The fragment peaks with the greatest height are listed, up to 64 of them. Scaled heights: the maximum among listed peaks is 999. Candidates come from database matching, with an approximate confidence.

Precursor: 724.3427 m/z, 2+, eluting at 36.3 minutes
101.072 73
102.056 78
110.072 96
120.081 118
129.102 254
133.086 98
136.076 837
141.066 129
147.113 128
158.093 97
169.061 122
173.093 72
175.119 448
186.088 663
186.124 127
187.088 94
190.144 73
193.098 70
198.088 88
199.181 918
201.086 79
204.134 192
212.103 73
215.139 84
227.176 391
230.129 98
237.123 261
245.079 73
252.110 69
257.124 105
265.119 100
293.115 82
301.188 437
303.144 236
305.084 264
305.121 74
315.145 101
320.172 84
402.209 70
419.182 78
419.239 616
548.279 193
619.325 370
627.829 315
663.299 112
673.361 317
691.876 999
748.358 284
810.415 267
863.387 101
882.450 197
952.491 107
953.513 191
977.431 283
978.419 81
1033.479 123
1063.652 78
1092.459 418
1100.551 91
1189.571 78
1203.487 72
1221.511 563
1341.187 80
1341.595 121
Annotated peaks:
m/z 175.119: y1+ +R
m/z 419.239: y3+ +PF
m/z 548.279: y4+ +E
m/z 619.325: y5+ +A
m/z 748.358: y6+ +E
m/z 863.387: y7+ +D
m/z 977.431: y8+ +N
m/z 1092.459: y9+ +D
m/z 1221.511: y10+ +E
m/z 227.176: b2+ +LL
m/z 158.093: y1-NH3+
m/z 402.209: y3-NH3+
m/z 1203.487: y10-H2O+
m/z 199.181: a2+
m/z 102.056: imm(E)
m/z 120.081: imm(F)
Interpretation: LLEDNDEAEPFR
ID confidence: firm, 99%
Also possible: none
Modified residues: none | Formula: C62H94N16O24 | Theoretical neutral mass: 1446.6627 Da | Precursor error: +5.6 ppm | Share of listed intensity explained: 37% | Bond coverage: 9 of 11 | Protein match: Xaa-Pro aminopeptidase (SMACR_04549, A0A8S8ZHE1) | Stretches of unproven order: P10-F11

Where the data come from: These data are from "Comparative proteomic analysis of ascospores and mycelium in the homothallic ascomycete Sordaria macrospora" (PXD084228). Organism(s): Sordaria macrospora. Conditions of this sample: genotype: wild type; medium: SWG medium. The protease used was trypsin. Recorded with HCD fragmentation (instrument: Q Exactive HF).